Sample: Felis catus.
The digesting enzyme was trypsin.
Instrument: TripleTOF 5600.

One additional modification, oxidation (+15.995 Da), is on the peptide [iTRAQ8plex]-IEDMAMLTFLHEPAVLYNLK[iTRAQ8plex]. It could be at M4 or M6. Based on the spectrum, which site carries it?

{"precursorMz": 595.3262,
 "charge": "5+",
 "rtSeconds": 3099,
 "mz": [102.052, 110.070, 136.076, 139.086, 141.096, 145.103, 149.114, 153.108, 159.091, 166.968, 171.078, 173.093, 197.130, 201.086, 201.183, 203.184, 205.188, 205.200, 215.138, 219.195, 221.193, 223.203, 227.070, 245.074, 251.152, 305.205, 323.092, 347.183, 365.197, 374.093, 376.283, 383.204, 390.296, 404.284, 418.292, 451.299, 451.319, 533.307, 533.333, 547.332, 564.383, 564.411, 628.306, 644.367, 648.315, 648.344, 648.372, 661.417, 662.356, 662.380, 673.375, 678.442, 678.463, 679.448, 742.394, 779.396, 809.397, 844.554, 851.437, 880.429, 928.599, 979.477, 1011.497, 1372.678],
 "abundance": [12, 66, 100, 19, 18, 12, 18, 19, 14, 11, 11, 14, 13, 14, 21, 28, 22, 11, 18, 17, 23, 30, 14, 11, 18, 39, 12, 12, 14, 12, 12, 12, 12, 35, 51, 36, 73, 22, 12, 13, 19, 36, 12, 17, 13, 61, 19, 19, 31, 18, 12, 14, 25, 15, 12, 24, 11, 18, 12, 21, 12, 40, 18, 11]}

Fits M4, not M6: b4 at 809.397 and b5 at 880.429. The modification is on M4: [iTRAQ8plex]-IEDM[Oxidation]AMLTFLHEPAVLYNLK[iTRAQ8plex].

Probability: 99%
Annotated peaks: y1 451.319 | y2 564.411 | y3 678.442 | b1 418.292 | b2 547.332 | b3 662.356 | b4 809.397 | b5 880.429 | b6 1011.497 | b9 1372.678 | y3-NH3 661.417 | b3-H2O 644.367 | a1 390.296 | H immonium 110.070 | Y immonium 136.076